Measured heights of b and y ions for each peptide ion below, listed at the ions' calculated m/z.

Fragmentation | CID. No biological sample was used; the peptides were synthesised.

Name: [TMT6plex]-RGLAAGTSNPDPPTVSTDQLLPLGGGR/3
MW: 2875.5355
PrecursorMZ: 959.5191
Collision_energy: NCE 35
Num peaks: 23
529.301 50 b9(2+)
556.320 70 y6
577.828 20 b10(2+)
635.341 999 b11(2+)
669.404 20 y7
683.867 10 b12(2+)
698.451 20 b5
782.488 10 y8
804.441 220 y16(2+)
832.452 20 b15(2+)
910.547 50 y9
926.492 20 b17(2+)
943.552 10 b8
984.005 30 b18(2+)
1048.035 10 b19(2+)
1057.595 30 b9
1104.577 20 b20(2+)
1161.090 90 y24(2+)
1213.654 30 y12
1266.187 10 b23(2+)
1269.675 160 b11
1510.822 10 y15
1607.875 370 y16

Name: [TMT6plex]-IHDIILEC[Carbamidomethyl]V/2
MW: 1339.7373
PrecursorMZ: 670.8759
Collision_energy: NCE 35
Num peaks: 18
278.117 270 y2
343.254 20 b1
354.716 90 b4(2+)
407.159 80 y3
411.258 240 b5(2+)
467.800 200 b6(2+)
480.313 30 b2
520.244 140 y4
532.321 539 b7(2+)
595.340 120 b3
612.336 999 b8(2+)
633.328 90 y5
708.424 250 b4
746.412 30 y6
821.508 599 b5
934.592 490 b6
998.498 10 y8
1063.635 569 b7

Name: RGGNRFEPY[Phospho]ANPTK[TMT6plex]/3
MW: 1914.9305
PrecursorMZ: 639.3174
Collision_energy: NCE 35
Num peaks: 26
214.130 10 b2
271.151 90 b3
287.692 20 y3(2+)
344.713 50 y4(2+)
376.276 90 y1
385.194 20 b4
409.207 999 b7(2+)
457.733 20 b8(2+)
477.323 30 y2
501.747 20 y6(2+)
541.295 30 b5
550.273 90 y7(2+)
574.376 300 y3
579.248 90 b9(2+)
614.767 120 b10(2+)
671.788 360 b11(2+)
688.419 90 y4
759.456 40 y5
766.379 10 y10(2+)
770.838 20 b13(2+)
817.406 60 b7
823.401 50 y11(2+)
851.911 60 y12(2+)
880.422 40 y13(2+)
1002.486 30 y6
1099.539 300 y7

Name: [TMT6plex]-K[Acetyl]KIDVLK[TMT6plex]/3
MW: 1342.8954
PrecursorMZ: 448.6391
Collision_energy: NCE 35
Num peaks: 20
245.184 10 y2(2+)
264.689 80 b2(2+)
294.718 70 y3(2+)
321.231 370 b3(2+)
352.231 10 y4(2+)
376.276 709 y1
378.744 709 b4(2+)
400.276 20 b1
408.773 90 y5(2+)
428.279 999 b5(2+)
472.821 20 y6(2+)
484.821 450 b6(2+)
489.360 959 y2
528.371 230 b2
588.428 260 y3
641.455 40 b3
703.455 230 y4
756.482 20 b4
816.539 30 y5
855.550 10 b5

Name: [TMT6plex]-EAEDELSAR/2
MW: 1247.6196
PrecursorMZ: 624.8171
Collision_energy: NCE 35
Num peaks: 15
246.156 20 y2
333.188 20 y3
359.213 120 b1
430.250 60 b2
446.272 360 y4
559.292 140 b3
575.315 879 y5
674.319 999 b4
690.342 120 y6
803.362 460 b5
819.384 60 y7
890.421 200 y8
916.446 180 b6
1003.478 110 b7
1074.515 90 b8

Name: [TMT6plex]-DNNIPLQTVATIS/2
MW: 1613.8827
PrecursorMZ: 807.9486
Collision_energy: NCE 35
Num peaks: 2
686.367 999 b4
929.530 666 y9

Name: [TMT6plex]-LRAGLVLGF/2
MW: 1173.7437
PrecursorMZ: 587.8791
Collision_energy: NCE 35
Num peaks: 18
166.086 20 y1
223.108 150 y2
314.211 30 b4(2+)
336.192 50 y3
343.254 509 b1
370.753 120 b5(2+)
420.287 599 b6(2+)
435.260 110 y4
476.829 999 b7(2+)
499.355 40 b2
505.340 919 b8(2+)
570.393 110 b3
627.414 20 b4
740.498 130 b5
832.504 60 y8
839.566 500 b6
952.651 220 b7
1009.672 110 b8

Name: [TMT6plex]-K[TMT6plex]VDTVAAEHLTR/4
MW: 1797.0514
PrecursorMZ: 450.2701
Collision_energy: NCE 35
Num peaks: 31
175.119 90 y1
176.108 20 y4(3+)
263.658 280 y4(2+)
276.167 160 y2
294.218 20 b1(2+)
328.180 40 y5(2+)
343.752 140 b2(2+)
363.698 80 y6(2+)
371.528 30 y10(3+)
389.251 509 y3
399.217 100 y7(2+)
401.265 480 b3(2+)
404.551 60 y11(3+)
451.789 10 b4(2+)
470.610 490 b9(3+)
499.275 80 y9(2+)
501.323 440 b5(2+)
508.305 100 b10(3+)
526.310 340 y4
536.842 709 b6(2+)
541.987 160 b11(3+)
556.788 140 y10(2+)
572.361 629 b7(2+)
587.428 120 b1
606.323 40 y11(2+)
636.882 999 b8(2+)
655.352 100 y5
686.497 10 b2
705.411 30 b9(2+)
726.389 100 y6
797.426 50 y7

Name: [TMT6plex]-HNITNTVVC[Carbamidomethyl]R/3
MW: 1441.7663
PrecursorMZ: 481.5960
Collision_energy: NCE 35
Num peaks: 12
217.613 41 y3(2+)
367.229 387 b1
481.272 102 b2
505.285 306 b7(2+)
533.286 918 y4
554.819 82 b8(2+)
594.356 999 b3
634.334 734 y5
695.404 326 b4
748.377 938 y6
809.447 102 b5
849.425 673 y7